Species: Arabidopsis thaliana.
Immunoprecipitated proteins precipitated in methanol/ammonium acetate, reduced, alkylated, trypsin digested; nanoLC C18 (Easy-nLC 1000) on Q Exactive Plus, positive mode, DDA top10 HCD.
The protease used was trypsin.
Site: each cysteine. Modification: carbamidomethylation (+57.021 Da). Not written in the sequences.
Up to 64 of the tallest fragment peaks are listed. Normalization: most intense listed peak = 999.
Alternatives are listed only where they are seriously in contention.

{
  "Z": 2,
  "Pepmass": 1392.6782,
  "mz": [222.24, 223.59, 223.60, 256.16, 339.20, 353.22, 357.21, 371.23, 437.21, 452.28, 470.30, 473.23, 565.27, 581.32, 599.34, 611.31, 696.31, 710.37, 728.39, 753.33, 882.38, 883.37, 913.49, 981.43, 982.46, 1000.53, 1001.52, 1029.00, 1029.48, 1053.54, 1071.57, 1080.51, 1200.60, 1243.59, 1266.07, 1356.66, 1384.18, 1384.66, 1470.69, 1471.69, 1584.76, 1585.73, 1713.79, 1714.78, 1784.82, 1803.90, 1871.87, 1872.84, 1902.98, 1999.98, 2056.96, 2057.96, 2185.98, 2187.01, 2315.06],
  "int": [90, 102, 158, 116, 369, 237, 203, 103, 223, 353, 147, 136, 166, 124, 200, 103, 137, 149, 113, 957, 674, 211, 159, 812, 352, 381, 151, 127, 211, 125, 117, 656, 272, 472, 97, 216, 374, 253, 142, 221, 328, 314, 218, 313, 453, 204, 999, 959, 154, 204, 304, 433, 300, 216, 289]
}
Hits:
  GVVTLEEGKSAENNLYVVEGMQFDR, 0.99
Theoretical neutral mass: 2783.3436 Da
Backbone bonds with an ion: 20 of 24
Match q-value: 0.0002
Order taken from the database: G1-V3, F23-R25
Matched peaks: y3 = 437.21 | y4 = 565.27 | y5 = 696.31 | y6 = 753.33 | y7 = 882.38 | y8 = 981.43 | y9 = 1080.51 | y10 = 1243.59 | y11 = 1356.66 | y12 = 1470.69 | y13 = 1584.76 | y14 = 1713.79 | y15 = 1784.82 | y16 = 1871.87 | y17 = 1999.98 | y18 = 2056.96 | y18 2+ = 1029.00 | y19 = 2185.98 | y20 = 2315.06 | b3 = 256.16 | b4 = 357.21 | b5 = 470.30 | b6 = 599.34 | b7 = 728.39 | b9 = 913.49 | b10 = 1000.53 | b11 = 1071.57 | b12 = 1200.60 | b17 = 1803.90 | b18 = 1902.98 | b4-H2O = 339.20 | b5-H2O = 452.28 | b6-H2O = 581.32 | b7-H2O = 710.37 | b11-H2O = 1053.54 | precursor-NH3 2+ = 1384.18 | y12 isotope = 1471.69 | y18 isotope = 2057.96